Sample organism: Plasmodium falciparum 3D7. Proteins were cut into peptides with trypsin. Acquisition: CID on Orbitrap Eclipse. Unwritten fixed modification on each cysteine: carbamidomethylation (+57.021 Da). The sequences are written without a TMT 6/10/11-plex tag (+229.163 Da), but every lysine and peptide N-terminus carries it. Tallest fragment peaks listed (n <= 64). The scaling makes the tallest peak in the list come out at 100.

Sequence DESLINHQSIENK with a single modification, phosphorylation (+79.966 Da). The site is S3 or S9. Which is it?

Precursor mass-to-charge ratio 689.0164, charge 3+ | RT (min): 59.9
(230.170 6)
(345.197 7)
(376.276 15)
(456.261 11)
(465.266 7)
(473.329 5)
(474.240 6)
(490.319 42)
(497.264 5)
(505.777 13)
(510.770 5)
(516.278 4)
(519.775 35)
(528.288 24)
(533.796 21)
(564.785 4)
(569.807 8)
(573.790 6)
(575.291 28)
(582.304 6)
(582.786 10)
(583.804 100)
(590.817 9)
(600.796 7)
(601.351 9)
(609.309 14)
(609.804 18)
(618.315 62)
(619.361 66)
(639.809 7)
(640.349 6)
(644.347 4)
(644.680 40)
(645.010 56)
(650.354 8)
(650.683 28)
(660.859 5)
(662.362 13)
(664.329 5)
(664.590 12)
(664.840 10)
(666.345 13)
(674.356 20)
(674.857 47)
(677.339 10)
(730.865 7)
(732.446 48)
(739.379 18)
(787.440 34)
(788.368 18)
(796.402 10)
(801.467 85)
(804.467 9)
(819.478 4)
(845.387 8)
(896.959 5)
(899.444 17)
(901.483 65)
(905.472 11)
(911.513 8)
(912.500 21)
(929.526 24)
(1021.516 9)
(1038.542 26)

Evidence: b7^2 at 519.775, b8^2 at 583.804 and b6 at 901.483. Fits S9. Does not fit S3. S9 bears the modification, and the peptide is DESLINHQS(ph)IENK.

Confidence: 0.99
Peaks accounted for: 376.276 -> y1, 490.319 -> y2, 619.361 -> y3, 732.446 -> y4, 899.444 -> y5, 582.786 -> y7^2, 639.809 -> y8^2, 796.402 -> y11^2, 345.197 -> b1, 474.240 -> b2, 674.356 -> b4, 787.440 -> b5, 901.483 -> b6, 1038.542 -> b7, 519.775 -> b7^2, 583.804 -> b8^2, 788.368 -> b11^2, 845.387 -> b12^2, 601.351 -> y3-18, 801.467 -> y5-98, 929.526 -> y6-98, 465.266 -> y6-98^2, 533.796 -> y7-98^2, 590.817 -> y8-98^2, 1021.516 -> b7-17, 510.770 -> b7-18^2, 575.291 -> b8-17^2, 618.315 -> b9-98^2, 674.857 -> b10-98^2, 739.379 -> b11-98^2, 230.170 -> tag ion